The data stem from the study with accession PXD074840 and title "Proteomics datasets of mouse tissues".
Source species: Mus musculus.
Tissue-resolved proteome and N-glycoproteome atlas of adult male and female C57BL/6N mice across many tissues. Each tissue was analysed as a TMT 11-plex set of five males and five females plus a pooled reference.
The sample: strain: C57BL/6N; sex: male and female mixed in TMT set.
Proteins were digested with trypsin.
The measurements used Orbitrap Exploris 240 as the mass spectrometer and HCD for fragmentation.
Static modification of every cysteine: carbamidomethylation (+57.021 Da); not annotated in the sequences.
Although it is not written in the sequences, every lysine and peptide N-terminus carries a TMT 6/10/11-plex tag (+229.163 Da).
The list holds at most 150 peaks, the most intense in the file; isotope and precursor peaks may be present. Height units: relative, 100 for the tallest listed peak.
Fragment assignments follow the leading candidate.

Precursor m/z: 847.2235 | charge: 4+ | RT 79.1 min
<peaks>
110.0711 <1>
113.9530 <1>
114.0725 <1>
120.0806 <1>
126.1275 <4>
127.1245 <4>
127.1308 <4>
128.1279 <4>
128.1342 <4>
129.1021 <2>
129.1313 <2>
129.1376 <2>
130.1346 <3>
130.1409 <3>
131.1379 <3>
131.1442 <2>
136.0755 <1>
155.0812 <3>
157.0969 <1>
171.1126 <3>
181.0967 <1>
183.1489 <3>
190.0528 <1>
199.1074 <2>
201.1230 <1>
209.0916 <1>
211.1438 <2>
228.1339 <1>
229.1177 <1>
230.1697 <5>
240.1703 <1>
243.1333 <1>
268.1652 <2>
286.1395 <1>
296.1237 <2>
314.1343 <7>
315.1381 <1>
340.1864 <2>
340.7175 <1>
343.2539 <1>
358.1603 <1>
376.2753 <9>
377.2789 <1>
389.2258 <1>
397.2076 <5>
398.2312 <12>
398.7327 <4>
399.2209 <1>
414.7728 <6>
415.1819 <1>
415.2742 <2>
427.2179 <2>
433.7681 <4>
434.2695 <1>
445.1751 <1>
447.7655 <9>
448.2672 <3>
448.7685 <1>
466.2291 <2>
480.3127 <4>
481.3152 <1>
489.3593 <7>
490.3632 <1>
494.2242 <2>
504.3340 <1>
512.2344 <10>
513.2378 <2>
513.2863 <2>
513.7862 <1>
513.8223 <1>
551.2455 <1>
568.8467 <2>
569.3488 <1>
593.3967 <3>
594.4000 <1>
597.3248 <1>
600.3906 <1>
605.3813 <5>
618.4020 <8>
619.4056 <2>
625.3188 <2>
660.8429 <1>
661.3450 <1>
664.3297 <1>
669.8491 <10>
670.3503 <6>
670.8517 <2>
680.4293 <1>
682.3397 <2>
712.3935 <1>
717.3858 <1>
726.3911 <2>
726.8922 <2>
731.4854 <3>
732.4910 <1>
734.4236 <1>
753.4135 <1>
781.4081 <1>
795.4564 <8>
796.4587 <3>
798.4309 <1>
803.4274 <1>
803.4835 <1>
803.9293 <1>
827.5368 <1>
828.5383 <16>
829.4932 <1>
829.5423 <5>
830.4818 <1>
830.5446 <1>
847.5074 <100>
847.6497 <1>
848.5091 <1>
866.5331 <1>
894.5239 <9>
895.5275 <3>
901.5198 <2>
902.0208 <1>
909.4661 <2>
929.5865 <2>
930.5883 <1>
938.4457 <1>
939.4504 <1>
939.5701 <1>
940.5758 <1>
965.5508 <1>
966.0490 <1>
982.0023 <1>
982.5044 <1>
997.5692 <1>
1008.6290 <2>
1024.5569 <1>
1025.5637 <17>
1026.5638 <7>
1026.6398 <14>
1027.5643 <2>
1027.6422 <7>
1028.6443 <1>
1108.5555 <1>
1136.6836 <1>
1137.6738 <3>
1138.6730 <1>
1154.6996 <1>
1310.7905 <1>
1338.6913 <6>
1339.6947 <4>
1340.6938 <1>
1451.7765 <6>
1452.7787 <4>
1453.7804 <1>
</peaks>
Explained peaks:
  376.2753 y(1)
  489.3593 y(2)
  618.4020 y(3)
  731.4854 y(4)
  828.5383 y(5)
  414.7728 y(5)^2
  929.5865 y(6)
  1026.6398 y(7)
  513.8223 y(7)^2
  1154.6996 y(8)
  1310.7905 y(10)
  343.2539 b(1)
  480.3127 b(2)
  593.3967 b(3)
  680.4293 b(4)
  340.7175 b(4)^2
  795.4564 b(5)
  398.2312 b(5)^2
  894.5239 b(6)
  447.7655 b(6)^2
  1025.5637 b(7)
  513.2863 b(7)^2
  1338.6913 b(10)
  669.8491 b(10)^2
  1451.7765 b(11)
  726.3911 b(11)^2
  803.4274 b(13)^2
  982.0023 b(16)^2
  600.3906 y(3)-H2O
  1008.6290 y(7)-H2O
  1136.6836 y(8)-H2O
  1137.6738 y(8)-NH3
  568.8467 y(8)-H2O^2
  389.2258 b(5)-H2O^2
  660.8429 b(10)-H2O^2
  717.3858 b(11)-H2O^2
  866.5331 a(6)
  997.5692 a(7)
  129.1021 GV-CO internal
  155.0812 PG internal
  157.0969 GV internal
  171.1126 GL internal
  181.0967 PT-H2O internal
  183.1489 LP-CO internal
  199.1074 PT internal
  201.1230 IS internal
  211.1438 LP internal
  228.1339 VQ internal
  229.1177 DL internal
  243.1333 LE internal
  268.1652 LPG internal
  286.1395 DLG internal
  296.1237 PTD-H2O internal
  314.1343 PTD internal
  340.1864 PLE internal
  358.1603 LED internal
  397.2076 PGLE internal
  415.1819 GLED internal
  427.2179 PTDL internal
  445.1751 MPTD internal
  512.2344 PGLED internal
  625.3188 PGLEDL internal
  110.0711 imm H
  230.1697 tag ion
  126.1275 reporter
  127.1245 reporter
  127.1308 reporter
  128.1279 reporter
  128.1342 reporter
  129.1313 reporter
  129.1376 reporter
  130.1346 reporter
  130.1409 reporter
  131.1379 reporter
  131.1442 reporter
  315.1381 PTD internal iso1
  377.2789 y(1) iso1
  398.7327 b(5)^2 iso1
  415.2742 y(5)^2 iso1
  448.2672 b(6)^2 iso1
  448.7685 b(6)^2 iso2
  481.3152 b(2) iso1
  490.3632 y(2) iso1
  513.2378 PGLED internal iso1
  513.7862 b(7)^2 iso1
  569.3488 y(8)-H2O^2 iso1
  594.4000 b(3) iso1
  619.4056 y(3) iso1
  661.3450 b(10)-H2O^2 iso1
  670.3503 b(10)^2 iso1
  670.8517 b(10)^2 iso2
  726.8922 b(11)^2 iso1
  732.4910 y(4) iso1
  796.4587 b(5) iso1
  803.9293 b(13)^2 iso1
  829.5423 y(5) iso1
  830.5446 y(5) iso2
  895.5275 b(6) iso1
  930.5883 y(6) iso1
  982.5044 b(16)^2 iso1
  1026.5638 b(7) iso1
  1027.5643 b(7) iso2
  1027.6422 y(7) iso1
  1028.6443 y(7) iso2
  1138.6730 y(8)-NH3 iso1
  1339.6947 b(10) iso1
  1340.6938 b(10) iso2
  1452.7787 b(11) iso1
  1453.7804 b(11) iso2
Hits:
1) IHISDVMPTDLPGLEDLGVQPTPLELK (prob. 99%)
Modifications: only the fixed ones
Calculated mass: 3384.8620 Da
Precursor mass error: +0.8 ppm
Matched intensity: 70%
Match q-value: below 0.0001
Protein: NADH dehydrogenase [ubiquinone] 1 alpha subcomplex subunit 9, mitochondrial (Ndufa9, Q9DC69)
Species: Mus musculus
Observed mass: 3384.865 Da